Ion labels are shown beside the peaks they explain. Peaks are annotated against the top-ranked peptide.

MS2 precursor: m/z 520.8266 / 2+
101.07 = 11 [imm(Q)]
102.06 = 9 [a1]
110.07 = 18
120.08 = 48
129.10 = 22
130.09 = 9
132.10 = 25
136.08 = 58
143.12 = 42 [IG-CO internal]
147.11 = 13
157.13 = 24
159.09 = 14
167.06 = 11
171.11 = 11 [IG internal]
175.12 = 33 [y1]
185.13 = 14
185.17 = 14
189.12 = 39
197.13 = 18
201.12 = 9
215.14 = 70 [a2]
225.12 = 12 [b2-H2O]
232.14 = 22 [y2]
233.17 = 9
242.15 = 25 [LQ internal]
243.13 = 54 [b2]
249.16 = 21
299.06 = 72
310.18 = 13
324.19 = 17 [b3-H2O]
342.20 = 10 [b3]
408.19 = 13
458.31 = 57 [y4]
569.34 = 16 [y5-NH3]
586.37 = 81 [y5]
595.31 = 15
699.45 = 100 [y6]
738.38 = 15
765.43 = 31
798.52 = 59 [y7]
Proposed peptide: ELVLQIIGR, 0.99
Formula: C47H85N13O13; Calculated mass: 1039.6390 Da; Precursor mass error: -0.3 ppm; Intensity explained: 54%; Cleavages seen: 6 of 8; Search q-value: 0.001; Protein: Calponin-homology (CH) domain-containing protein (Tb10.61.1200, Q387Y3); Location: 796-804; Protein's organism: Trypanosoma brucei; Observed mass: 1039.639 Da; Residues whose order the peaks leave open: E1-L2

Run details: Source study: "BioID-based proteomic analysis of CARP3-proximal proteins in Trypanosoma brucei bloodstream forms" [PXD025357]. The sample originates from Trypanosoma brucei. Sample details: material: cells; time: bloodstream form. Digestion of the proteins employed trypsin. Spectra were acquired on Q Exactive. Fragment peaks have been charge-reduced to 1+ wherever their charge could be determined.